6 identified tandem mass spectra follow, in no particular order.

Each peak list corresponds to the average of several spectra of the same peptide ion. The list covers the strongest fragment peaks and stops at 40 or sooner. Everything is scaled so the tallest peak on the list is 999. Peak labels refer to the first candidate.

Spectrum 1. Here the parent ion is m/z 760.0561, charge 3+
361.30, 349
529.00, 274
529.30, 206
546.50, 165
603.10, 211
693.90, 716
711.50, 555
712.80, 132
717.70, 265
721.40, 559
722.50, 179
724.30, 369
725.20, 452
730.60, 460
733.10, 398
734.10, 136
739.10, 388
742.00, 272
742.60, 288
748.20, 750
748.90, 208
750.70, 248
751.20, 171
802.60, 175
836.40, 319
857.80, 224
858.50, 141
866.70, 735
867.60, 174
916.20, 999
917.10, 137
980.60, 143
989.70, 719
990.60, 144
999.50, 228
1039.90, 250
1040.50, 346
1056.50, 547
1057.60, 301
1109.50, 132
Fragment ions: y7^2 (361.30), b11-18^2 (546.50), y19^3 (693.90), b14-18^2 (712.80), y20^3 (717.70), y7 (721.40), y7 M+1 (722.50), y15^2 (802.60), y8 (836.40), y16^2 (866.70), y17^2 (916.20), y18-18^2 (980.60), y18^2 (989.70), y9 (999.50), y19^2 (1040.50), y10 (1056.50), y10 M+1 (1057.60), b11 (1109.50)
Suggested sequence: AGATM[+15.9949]VQVYTALGYDGPVIAHK 0.90
Chemical formula: C102H160N26O31S | Matched intensity: 52%

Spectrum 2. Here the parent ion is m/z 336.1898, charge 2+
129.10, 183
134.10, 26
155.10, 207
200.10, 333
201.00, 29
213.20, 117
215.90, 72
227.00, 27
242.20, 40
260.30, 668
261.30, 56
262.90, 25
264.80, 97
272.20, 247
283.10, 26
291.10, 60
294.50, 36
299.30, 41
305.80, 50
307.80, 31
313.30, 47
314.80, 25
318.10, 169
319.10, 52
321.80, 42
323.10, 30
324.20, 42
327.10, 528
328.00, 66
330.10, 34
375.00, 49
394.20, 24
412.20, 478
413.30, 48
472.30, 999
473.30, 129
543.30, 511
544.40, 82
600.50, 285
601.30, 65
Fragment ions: b2 (129.10), b3 (200.10), y2-18 (242.20), y2 (260.30), y5^2 (272.20), p-18^2 (327.10), b5-18 (394.20), b5 (412.20), b5 M+1 (413.30), y4 (472.30), y4 M+1 (473.30), y5 (543.30), y5 M+1 (544.40), y6 (600.50)
Suggested sequence: AGAPDLK 0.99
Chemical formula: C29H50N8O10 | Matched intensity: 75%

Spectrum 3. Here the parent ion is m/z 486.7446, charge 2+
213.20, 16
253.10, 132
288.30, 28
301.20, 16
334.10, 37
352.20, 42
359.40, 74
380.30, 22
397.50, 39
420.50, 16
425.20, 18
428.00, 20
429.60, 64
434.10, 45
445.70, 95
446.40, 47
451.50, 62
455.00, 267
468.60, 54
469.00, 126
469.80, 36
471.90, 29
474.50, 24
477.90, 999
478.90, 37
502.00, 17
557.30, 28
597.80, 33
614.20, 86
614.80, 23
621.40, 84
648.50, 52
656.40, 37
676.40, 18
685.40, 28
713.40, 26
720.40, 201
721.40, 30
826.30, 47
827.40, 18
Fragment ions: b2 (253.10), b3-18 (334.10), b3 (352.20), y3 (359.40), p-18^2 (477.90), b5 (614.20), y5 (621.40), a6 (685.40), b6 (713.40), y6 (720.40), y6 M+1 (721.40), b7 (826.30), b7 M+1 (827.40)
Suggested sequence: DHVM[+15.9949]DVLK 0.99
Chemical formula: C41H69N11O14S | Matched intensity: 59%

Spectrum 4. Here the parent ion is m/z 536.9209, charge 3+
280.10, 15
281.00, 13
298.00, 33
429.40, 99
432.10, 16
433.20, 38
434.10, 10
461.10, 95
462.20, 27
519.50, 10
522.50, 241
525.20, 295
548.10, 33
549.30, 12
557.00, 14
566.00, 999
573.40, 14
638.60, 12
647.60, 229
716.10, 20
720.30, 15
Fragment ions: b2-18 (298.00), y7^2 (429.40), b3-18 (461.10), b3-18 M+1 (462.20), y8^2 (522.50), b4-18 (548.10), y9^2 or b4 (566.00), y10^2 (647.60)
Suggested sequence: EWYSWHFPELSK 0.90
Chemical formula: C79H101N17O20 | Matched intensity: 78%

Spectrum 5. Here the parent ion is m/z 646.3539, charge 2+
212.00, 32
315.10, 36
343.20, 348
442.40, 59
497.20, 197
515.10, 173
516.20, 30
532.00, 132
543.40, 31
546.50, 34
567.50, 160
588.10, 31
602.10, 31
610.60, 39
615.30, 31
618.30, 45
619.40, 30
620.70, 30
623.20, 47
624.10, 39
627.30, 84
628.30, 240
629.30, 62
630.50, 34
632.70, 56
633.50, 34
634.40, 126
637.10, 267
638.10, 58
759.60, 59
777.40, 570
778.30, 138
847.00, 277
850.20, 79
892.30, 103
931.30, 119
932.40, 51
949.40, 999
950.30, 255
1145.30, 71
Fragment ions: b3-18 (212.00), a4 (315.10), y3 or b4 (343.20), y4 (442.40), b6-18 (497.20), b6 (515.10), b6 M+1 (516.20), y10^2 (532.00), y5 (543.40), y11^2 (567.50), p-18^2 (637.10), y7 (777.40), y7 M+1 (778.30), b9 (850.20), y8 (892.30), b10-18 or y9-18 (931.30), y9 (949.40), y9 M+1 (950.30)
Suggested sequence: GTALGDPHTVPVK 0.99
Chemical formula: C57H94N16O18 | Matched intensity: 71%

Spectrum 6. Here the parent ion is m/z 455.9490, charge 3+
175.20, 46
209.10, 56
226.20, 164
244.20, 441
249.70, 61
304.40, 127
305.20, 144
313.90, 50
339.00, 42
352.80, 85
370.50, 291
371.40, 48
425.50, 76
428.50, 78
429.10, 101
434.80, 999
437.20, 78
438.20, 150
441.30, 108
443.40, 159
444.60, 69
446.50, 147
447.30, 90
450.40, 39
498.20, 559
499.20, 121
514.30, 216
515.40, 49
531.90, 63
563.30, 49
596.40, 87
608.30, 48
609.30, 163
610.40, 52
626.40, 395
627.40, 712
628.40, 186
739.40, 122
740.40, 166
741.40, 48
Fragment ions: y1 (175.20), b4^2 (249.70), b6^2 or y7^2 (370.50), y8^2 (434.80), b4 (498.20), b4 M+1 (499.20), b11^2 (596.40), b5-18 (608.30), b5-17 (609.30), b5-17 M+1 (610.40), b5 (626.40), y6 (627.40), y6 M+1 (628.40), b6 (739.40), y7 (740.40), y7 M+1 (741.40)
Suggested sequence: ELRVQLPKIGGR 0.90
Chemical formula: C60H108N20O16 | Matched intensity: 61%

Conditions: Sampled organism(s): Schizosaccharomyces pombe. Method used for fragmentation: CID. Fragments were measured at unit resolution, so match them within 0.5 m/z.